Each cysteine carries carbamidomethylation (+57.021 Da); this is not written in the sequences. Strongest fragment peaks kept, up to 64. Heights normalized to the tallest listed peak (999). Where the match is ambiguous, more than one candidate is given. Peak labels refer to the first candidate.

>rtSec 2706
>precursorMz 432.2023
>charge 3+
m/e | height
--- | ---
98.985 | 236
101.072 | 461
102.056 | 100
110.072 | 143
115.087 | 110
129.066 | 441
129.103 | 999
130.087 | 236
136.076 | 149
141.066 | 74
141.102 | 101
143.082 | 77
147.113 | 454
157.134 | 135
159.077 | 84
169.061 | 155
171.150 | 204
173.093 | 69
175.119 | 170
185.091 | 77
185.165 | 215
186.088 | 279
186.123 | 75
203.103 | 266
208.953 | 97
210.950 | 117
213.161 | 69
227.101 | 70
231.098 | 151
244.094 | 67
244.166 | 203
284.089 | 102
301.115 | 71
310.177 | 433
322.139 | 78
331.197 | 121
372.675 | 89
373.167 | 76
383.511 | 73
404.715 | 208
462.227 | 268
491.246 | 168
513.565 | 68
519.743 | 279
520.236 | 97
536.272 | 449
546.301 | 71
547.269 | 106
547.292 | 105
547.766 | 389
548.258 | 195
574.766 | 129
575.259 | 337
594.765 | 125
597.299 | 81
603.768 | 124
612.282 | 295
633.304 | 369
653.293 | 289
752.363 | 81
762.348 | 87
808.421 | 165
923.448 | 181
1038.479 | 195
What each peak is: y1-18 129.103; a2 101.072; y1 147.113; y4 536.272; b2 129.066; y2 310.177; y10-17(2+) 575.259; y11(2+) 612.282; y9(2+) 519.743; int(GQ) 186.088; y8(2+) 462.227; y1-17 130.087; y7(2+) 404.715; y9 1038.479; y8 923.448; y7 808.421; imm. Y 136.076; y10-18(2+) 574.766; y11-17(2+) 603.768; imm. E 102.056; int(GQD) 301.115; int(PE) 227.101; int(QD) 244.094
What it could be:
1. AGQDN(deam)GSKPEYK [high]
Calculated mass: 1293.5837 Da | Precursor error: +1.0 ppm | Matched intensity: 53% | Bonds covered: 8 of 11 | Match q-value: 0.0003 | Source protein: Nucleolar protein 13 (NOP13, P53883) | Species: Saccharomyces cerevisiae | Precursor neutral mass: 1293.585 Da | Residues the ladder does not order: G6-K8, P9-E10

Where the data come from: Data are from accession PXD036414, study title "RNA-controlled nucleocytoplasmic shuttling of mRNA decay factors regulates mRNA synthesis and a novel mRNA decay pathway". Biological source: Saccharomyces cerevisiae. The study asks how nucleocytoplasmic shuttling of the yeast mRNA decay factor Xrn1, imported by the karyopherin Kap120 through two nuclear localization sequences, controls mRNA synthesis and decay. Proteomics runs profile the interactome of FLAG-tagged Xrn1 purified from yeast. Conditions of this sample: treatment: anti-FLAG pull-down (bait Xrn1-FLAG); extract: SDS-PAGE in-gel tryptic digest. Protease for the digest: trypsin. Acquired on Q Exactive with HCD.